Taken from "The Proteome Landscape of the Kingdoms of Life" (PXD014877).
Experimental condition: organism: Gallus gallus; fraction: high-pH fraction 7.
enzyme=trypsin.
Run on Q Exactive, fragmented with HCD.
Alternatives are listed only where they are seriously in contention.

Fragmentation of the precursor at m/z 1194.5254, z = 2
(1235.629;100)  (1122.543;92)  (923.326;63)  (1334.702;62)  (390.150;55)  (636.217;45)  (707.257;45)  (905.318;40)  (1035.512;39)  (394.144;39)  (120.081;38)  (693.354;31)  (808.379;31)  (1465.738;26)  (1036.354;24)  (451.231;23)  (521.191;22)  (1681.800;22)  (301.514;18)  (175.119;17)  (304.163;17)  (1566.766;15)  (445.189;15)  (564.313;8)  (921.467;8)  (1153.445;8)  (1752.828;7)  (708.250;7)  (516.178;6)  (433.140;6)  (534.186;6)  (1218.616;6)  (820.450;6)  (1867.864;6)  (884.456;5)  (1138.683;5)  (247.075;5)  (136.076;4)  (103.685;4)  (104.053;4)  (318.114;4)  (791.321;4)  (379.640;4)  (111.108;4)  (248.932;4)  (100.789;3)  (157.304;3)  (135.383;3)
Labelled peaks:
175.119 → y1+ +R
304.163 → y2+ +E
451.231 → y3+ +F
564.313 → y4+ +L
693.354 → y5+ +E
808.379 → y6+ +D
921.467 → y7+ +I
1035.512 → y8+ +N
1122.543 → y9+ +S
1235.629 → y10+ +L
1334.702 → y11+ +V
1465.738 → y12+ +M
1566.766 → y13+ +T
1681.800 → y14+ +D
1752.828 → y15+ +A
1867.864 → y16+ +D
390.150 → b3+ +C(+39.99)VF
521.191 → b4+ +M
636.217 → b5+ +D
707.257 → b6+ +A
923.326 → b8+ +DT
1153.445 → b10+ +MV
1218.616 → y10-NH3+
905.318 → b8-H2O+
1036.354 → b9-H2O+
247.075 → int(MD)
318.114 → int(MDA)
394.144 → int(FMD)
433.140 → int(MDAD)
104.053 → M immonium
120.081 → F immonium
First choice: C(+39.99)VFMDADTMVLSNIDELFER, probability 70%
Neutral mass: 2387.036 Da